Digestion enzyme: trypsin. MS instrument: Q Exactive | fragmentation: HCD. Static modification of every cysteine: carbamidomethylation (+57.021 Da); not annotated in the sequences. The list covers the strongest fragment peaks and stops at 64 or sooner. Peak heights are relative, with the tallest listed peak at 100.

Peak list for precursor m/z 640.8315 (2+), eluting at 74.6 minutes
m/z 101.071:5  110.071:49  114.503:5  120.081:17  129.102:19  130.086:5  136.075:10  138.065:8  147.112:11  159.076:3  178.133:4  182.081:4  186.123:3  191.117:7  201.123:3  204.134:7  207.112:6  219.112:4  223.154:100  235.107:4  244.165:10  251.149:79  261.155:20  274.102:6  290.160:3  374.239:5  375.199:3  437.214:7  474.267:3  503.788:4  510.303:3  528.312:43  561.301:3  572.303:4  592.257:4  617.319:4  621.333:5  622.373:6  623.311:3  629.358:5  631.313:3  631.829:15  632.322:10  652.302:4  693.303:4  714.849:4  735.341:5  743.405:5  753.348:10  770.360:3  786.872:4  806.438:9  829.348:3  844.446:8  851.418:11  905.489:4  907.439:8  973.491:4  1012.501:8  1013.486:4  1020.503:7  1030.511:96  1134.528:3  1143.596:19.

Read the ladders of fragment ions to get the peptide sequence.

Converting the precursor at m/z 640.8315 (2+) to neutral mass gives 1279.648 Da.

y ladder (C-terminus first), start = water + proton (19.018):
y1 147.112: +128.094 = K
y2 204.134: +57.022 = G
y3 261.155: +57.021 = G
y4 374.239: +113.084 = L/I
y6 528.312: +154.073 = a gap consistent with G + P
y7 629.358: +101.046 = T
y8 743.405: +114.047 = N
y9 844.446: +101.041 = T
y10 973.491: +129.045 = E
y11 1030.511: +57.020 = G
y12 1143.596: +113.085 = L/I
Remaining mass between the last y ion and MH+: 137.06 = H

b series, N-terminal end first, starting from the mass of a proton (1.007):
b2 251.149: +250.142 = a gap consistent with H + L/I
b? 437.214: +186.065 = a gap consistent with W, or A + D, or E + G
b? 652.302: +215.088 = a gap consistent with N + T, or Q + S
b? 753.348: +101.046 = T
b? 1020.503: +267.155 = an unassigned stretch
MH+ less water exceeds the last b ion by 242.14, corresponding to a gap consistent with E + L/I, or K + N

Putting the steps together: HLGETNT{154.073}LGGK. This is not a full sequence. Each L may be isoleucine.

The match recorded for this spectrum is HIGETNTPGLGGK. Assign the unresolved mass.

- PG: calculated 154.074, observed 154.073
Calculated mass 1279.652 Da; observed 1279.648 Da.

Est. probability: 99%
Peak annotations: 147.112 y1 +K, 204.134 y2 +G, 261.155 y3 +G, 374.239 y4 +L, 528.312 y6 +PG, 629.358 y7 +T, 743.405 y8 +N, 844.446 y9 +T, 973.491 y10 +E, 1030.511 y11 +G, 1143.596 y12 +I, 572.303 y12²⁺, 251.149 b2 +HI, 437.214 b4 +GE, 652.302 b6 +TN, 753.348 b7 +T, 1020.503 b10 +PGL, 129.102 y1-H2O, 130.086 y1-NH3, 186.123 y2-H2O, 1012.501 y11-H2O, 1013.486 y11-NH3, 290.160 b3-H2O, 735.341 b7-H2O, 223.154 a2, 631.829 parent-H2O²⁺, 632.322 parent-NH3²⁺, 110.071 imm H